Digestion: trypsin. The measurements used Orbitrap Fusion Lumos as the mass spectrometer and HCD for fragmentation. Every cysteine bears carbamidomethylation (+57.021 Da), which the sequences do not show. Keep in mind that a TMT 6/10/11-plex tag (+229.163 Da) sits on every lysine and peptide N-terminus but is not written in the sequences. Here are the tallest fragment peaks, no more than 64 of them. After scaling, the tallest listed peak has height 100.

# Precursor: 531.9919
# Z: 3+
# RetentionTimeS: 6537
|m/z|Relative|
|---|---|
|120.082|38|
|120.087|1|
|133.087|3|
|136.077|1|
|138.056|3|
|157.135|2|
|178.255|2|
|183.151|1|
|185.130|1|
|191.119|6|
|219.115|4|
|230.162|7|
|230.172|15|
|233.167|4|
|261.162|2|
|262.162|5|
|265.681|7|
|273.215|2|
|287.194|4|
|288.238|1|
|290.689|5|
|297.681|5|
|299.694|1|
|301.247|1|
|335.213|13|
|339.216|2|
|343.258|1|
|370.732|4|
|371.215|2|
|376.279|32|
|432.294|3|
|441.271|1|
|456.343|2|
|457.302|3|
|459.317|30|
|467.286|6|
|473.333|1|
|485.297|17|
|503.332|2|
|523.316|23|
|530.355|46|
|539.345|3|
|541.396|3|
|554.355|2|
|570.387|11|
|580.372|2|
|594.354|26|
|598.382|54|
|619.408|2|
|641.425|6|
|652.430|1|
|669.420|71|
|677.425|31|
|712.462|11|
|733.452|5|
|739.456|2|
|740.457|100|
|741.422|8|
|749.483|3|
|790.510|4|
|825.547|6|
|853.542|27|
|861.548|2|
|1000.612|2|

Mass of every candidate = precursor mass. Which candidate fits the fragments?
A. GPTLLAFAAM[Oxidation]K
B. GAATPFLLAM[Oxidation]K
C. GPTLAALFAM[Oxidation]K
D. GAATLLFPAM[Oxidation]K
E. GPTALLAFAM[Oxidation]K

C, which is GPTLAALFAM[Oxidation]K. In terms of matched b and y ions, the counts are 9 for A, 7 for B, 14 for C, 7 for D and 12 for E.

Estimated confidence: confident
Fragment assignments: 376.279 y1; 523.316 y2; 262.162 y2^2; 594.354 y3; 297.681 y3^2; 741.422 y4; 371.215 y4^2; 287.194 b1; 485.297 b3; 598.382 b4; 669.420 b5; 740.457 b6; 853.542 b7; 1000.612 b8; 459.317 y2-CH4SO; 230.162 y2-CH4SO^2; 530.355 y3-CH4SO; 265.681 y3-CH4SO^2; 677.425 y4-CH4SO; 339.216 y4-CH4SO^2; 790.510 y5-CH4SO; 861.548 y6-CH4SO; 467.286 b3-H2O; 580.372 b4-H2O; 457.302 a3; 570.387 a4; 641.425 a5; 712.462 a6; 825.547 a7; 157.135 int LA-CO; 185.130 int LA; 191.119 int FA-CO; 219.115 int FA; 233.167 int LF-CO; 261.162 int LF; 120.082 imm. F; 230.172 cleaved tag